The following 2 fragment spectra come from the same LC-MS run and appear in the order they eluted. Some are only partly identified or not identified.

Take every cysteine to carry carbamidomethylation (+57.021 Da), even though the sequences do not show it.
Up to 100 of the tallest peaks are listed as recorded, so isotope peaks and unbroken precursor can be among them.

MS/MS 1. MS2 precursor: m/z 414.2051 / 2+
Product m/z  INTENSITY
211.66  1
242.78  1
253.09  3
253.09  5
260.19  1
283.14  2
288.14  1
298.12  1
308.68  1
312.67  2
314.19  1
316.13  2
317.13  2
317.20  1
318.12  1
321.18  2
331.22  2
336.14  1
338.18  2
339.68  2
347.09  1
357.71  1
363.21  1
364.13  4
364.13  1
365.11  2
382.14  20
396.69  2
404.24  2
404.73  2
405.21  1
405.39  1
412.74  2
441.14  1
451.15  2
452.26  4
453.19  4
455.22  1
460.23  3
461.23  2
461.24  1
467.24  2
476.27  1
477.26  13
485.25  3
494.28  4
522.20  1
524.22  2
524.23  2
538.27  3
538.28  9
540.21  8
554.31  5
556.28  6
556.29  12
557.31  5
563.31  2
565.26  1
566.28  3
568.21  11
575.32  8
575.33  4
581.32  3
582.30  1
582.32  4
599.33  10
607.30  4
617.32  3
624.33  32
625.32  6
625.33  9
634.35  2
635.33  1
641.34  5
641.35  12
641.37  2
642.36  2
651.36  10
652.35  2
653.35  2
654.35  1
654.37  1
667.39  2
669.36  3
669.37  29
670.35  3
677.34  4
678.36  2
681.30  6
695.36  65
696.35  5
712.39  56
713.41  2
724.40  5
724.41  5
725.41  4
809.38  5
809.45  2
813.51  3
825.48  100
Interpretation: no peptide assigned
Measured neutral mass: 826.396 Da

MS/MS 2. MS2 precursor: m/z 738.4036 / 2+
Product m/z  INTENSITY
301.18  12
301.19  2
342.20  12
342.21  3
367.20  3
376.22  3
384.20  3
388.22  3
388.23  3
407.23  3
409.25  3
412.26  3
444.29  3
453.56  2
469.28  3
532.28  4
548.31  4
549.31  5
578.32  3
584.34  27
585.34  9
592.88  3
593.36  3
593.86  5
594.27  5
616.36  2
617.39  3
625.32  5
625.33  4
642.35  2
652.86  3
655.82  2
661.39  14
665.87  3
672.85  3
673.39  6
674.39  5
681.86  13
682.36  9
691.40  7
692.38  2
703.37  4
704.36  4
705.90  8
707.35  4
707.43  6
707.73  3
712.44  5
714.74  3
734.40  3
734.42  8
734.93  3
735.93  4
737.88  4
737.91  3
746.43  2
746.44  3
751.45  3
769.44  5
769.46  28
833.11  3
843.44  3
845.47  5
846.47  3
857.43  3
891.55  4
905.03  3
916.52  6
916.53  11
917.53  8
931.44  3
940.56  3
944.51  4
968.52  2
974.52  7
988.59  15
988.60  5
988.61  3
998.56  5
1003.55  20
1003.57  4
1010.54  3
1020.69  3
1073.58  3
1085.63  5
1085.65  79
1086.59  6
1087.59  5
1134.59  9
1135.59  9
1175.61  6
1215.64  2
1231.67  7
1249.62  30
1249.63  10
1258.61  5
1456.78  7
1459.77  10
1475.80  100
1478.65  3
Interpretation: no peptide assigned
Measured neutral mass: 1474.793 Da

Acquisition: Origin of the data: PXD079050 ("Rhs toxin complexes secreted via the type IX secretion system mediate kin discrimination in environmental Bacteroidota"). Sample source (organism): Chryseobacterium nematophagum. Digested with trypsin. Instrument | timsTOF HT.